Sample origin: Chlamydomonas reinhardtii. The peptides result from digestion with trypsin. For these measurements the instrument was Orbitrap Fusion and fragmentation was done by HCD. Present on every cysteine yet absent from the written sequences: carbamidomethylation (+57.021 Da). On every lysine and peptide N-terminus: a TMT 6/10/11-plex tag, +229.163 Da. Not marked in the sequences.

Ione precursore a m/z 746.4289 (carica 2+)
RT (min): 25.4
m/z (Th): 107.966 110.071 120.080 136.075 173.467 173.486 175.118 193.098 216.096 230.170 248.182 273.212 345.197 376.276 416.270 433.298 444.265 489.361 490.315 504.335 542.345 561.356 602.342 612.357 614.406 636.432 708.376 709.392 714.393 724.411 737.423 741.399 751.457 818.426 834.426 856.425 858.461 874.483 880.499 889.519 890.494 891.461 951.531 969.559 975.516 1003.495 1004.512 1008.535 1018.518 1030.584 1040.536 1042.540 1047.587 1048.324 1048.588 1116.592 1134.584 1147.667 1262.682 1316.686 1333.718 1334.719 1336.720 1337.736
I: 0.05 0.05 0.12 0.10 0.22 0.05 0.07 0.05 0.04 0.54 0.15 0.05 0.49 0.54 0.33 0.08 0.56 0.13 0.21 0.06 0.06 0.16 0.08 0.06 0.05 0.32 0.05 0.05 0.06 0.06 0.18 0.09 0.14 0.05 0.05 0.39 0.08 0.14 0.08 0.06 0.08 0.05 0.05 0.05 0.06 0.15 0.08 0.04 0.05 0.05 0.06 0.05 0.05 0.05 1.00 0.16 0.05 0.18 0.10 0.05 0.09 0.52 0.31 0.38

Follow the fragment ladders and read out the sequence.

The neutral mass of the precursor (m/z 746.4289, 2+) is 1490.843 Da.

y series | from C-terminus | start H2O + H+ (19.018):
y1 376.276: +357.258 = K(+229.16)
y2 489.361: +113.085 = L/I
y3 636.432: +147.071 = F
y4 751.457: +115.025 = D
y5 880.499: +129.042 = E
y6 951.531: +71.032 = A
y7 1048.588: +97.057 = P
y8 1147.667: +99.079 = V
What remains between the final y ion and the whole peptide (MH+)? 344.18 = D with the terminal +229.16

Beginning at a proton (1.007), read the b ions from the N-terminus:
b1 345.197: +344.190 = D with the terminal +229.16
b2 444.265: +99.068 = V
b4 612.357: +168.092 = a mass that would fit A + P
b5 741.399: +129.042 = E
b6 856.425: +115.026 = D
b7 1003.495: +147.070 = F
Last b ion to whole peptide (MH+, less water): 470.34 = a mass that would fit K(+229.16) + L/I

Matched to DVPAEDFIK, 1490.839 Da calc. The masses do not tell L from I, so that choice is not read from the ladders.

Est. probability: 99%
Ion assignments: 376.28 is y1 +K, 489.36 is y2 +I, 636.43 is y3 +F, 751.46 is y4 +D, 880.50 is y5 +E, 951.53 is y6 +A, 1048.59 is y7 +P, 1147.67 is y8 +V, 345.20 is b1 +D, 444.27 is b2 +V, 612.36 is b4 +PA, 741.40 is b5 +E, 856.43 is b6 +D, 1003.50 is b7 +F, 1030.58 is y7-H2O, 416.27 is a2, 737.42 is prec-H2O^2+, 120.08 is Imm-F, 230.17 is tag ion